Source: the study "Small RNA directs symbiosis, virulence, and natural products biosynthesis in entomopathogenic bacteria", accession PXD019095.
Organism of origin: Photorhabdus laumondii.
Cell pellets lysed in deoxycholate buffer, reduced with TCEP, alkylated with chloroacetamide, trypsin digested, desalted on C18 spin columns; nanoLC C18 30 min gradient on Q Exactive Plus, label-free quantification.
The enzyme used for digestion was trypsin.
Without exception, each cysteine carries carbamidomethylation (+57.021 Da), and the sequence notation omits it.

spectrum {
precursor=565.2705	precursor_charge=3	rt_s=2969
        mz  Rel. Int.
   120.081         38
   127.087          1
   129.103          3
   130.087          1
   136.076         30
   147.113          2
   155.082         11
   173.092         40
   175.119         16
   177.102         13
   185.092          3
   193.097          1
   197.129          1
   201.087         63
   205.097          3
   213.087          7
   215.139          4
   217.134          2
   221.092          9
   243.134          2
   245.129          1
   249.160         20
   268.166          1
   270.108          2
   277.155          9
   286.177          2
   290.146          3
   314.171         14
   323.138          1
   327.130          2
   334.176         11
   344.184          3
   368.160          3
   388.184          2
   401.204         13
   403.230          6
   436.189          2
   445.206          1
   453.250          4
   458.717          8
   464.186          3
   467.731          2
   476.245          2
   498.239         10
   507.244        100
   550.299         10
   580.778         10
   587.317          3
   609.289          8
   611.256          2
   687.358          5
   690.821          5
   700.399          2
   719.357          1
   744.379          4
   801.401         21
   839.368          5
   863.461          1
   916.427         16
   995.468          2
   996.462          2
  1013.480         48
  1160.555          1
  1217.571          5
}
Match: AELYGFPDGGHFLDR
Match confidence: very strong
Also possible: none found
Elemental formula: C78H108N20O23
Explained intensity: 93%
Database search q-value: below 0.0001
Taxon: Photorhabdus laumondii
Precursor neutral mass: 1692.790 Da
Residues whose order the peaks leave open: A1-E2
Interpreted peaks: 175.119 (y1), 290.146 (y2), 403.230 (y3), 550.299 (y4), 687.358 (y5), 344.184 (y5++), 744.379 (y6), 801.401 (y7), 401.204 (y7++), 916.427 (y8), 458.717 (y8++), 1013.480 (y9), 507.244 (y9++), 1160.555 (y10), 580.778 (y10++), 1217.571 (y11), 609.289 (y11++), 690.821 (y12++), 201.087 (b2), 314.171 (b3), 995.468 (y9-H2O), 996.462 (y9-NH3), 498.239 (y9-H2O++), 173.092 (a2), 286.177 (a3), 177.102 (internal GF-CO), 185.092 (internal PD-CO), 193.097 (internal YG-CO), 205.097 (internal GF), 213.087 (internal PD), 215.139 (internal EL-CO), 217.134 (internal FP-CO), 221.092 (internal YG), 243.134 (internal EL), 245.129 (internal FP), 249.160 (internal LY-CO), 270.108 (internal PDG), 277.155 (internal LY), 327.130 (internal PDGG), 334.176 (internal LYG), 368.160 (internal YGF), 464.186 (internal PDGGH), 611.256 (internal PDGGHF), 120.081 (imm(F)), 136.076 (imm(Y))